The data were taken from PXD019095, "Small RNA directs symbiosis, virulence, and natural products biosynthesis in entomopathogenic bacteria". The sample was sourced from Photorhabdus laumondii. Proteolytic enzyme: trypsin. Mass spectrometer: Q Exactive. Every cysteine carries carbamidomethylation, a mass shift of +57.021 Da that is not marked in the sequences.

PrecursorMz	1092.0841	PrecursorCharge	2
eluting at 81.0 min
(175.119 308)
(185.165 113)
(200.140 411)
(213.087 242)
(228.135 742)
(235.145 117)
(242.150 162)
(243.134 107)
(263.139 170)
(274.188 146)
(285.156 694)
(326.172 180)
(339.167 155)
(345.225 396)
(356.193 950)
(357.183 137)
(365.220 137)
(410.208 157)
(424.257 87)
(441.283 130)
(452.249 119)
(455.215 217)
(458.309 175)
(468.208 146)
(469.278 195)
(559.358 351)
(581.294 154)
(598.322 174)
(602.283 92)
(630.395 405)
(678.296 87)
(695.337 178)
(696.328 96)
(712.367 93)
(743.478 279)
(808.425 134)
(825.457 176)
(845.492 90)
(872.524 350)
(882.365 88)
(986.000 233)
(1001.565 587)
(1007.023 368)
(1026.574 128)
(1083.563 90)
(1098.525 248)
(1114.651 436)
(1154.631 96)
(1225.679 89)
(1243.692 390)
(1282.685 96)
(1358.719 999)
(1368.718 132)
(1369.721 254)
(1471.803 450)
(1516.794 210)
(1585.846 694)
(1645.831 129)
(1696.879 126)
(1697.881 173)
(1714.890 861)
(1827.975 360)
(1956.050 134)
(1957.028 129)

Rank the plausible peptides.
- NLGAIENLDELEELATLAVR: almost certain

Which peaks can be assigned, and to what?
175.119 y1; 200.140 a2; 228.135 b2; 242.150 internal LGA; 243.134 internal IE; 274.188 y2; 285.156 b3; 339.167 b4-NH3; 345.225 y3; 356.193 b4; 357.183 internal IEN; 441.283 y4-NH3; 452.249 b5-NH3; 458.309 y4; 469.278 b5; 559.358 y5; 581.294 b6-NH3; 598.322 b6; 630.395 y6; 695.337 b7-NH3; 712.367 b7; 743.478 y7; 808.425 b8-NH3; 872.524 y8; 1001.565 y9; 1083.563 prec-NH3++; 1114.651 y10; 1225.679 y11-H2O; 1243.692 y11; 1358.719 y12; 1471.803 y13; 1585.846 y14; 1696.879 y15-H2O; 1697.881 y15-H2O 13C; 1714.890 y15; 1827.975 y16

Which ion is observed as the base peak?
m/z 1358.719 is assigned as y12, that is, the last 12 residues (DELEELATLAVR), charge 1+.

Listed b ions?
b2, b3, b4, b5, b6 and b7.

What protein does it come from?
Ribonucleoside-diphosphate reductase (nrdA, A0A6L9JM42), residues 468 to 487.

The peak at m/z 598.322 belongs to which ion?
The ion at m/z 598.322 is b6, corresponding to the first 6 residues (NLGAIE), charge 1+.